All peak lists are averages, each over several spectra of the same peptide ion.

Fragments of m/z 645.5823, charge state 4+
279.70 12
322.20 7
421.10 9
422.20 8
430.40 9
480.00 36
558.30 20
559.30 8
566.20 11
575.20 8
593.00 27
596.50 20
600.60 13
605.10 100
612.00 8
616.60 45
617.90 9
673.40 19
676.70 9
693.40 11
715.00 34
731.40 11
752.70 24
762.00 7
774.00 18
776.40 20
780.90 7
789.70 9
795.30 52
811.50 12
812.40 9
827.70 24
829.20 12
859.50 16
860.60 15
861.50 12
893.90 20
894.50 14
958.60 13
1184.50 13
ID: VPGALNIKPEQM(ox)TPEVWDHVFR, 99%
Mods: oxidation on M12; Formula: C117H179N31O33S; Theoretical neutral mass: 2578.3002 Da; Protein: Putative leucine--tRNA ligase, cytoplasmic (lrs1, Q10490); Residues: 642-663; Species: Schizosaccharomyces pombe; Order not shown by the fragments: G3-A4, N6-K8, P9-E10, Q11-T13, P14-E15, H19-V20, F21-R22
Peak assignments:
| m/z | ion |
|---|---|
| 322.20 | y2+ |
| 558.30 | y4+ |
| 279.70 | y4++ |
| 673.40 | y5+ |
| 859.50 | y6+ |
| 430.40 | y6++ |
| 958.60 | y7+ |
| 480.00 | y7++ |
| 1184.50 | y9+ |
| 593.00 | y9++ |
| 780.90 | y12++ |
| 893.90 | y14++ |
| 596.50 | y14+++ |
| 715.00 | y17+++ |
| 752.70 | y18+++ |
| 795.30 | y20+++ |
| 827.70 | y21+++ |
| 811.50 | b15++ |
| 776.40 | y19+++ or b8-NH3+ |
| 559.30 | y4+ isotope |

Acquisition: Taxon: Schizosaccharomyces pombe. Fragment ions were generated by CID. Fragments were measured at unit resolution, so match them within 0.5 m/z.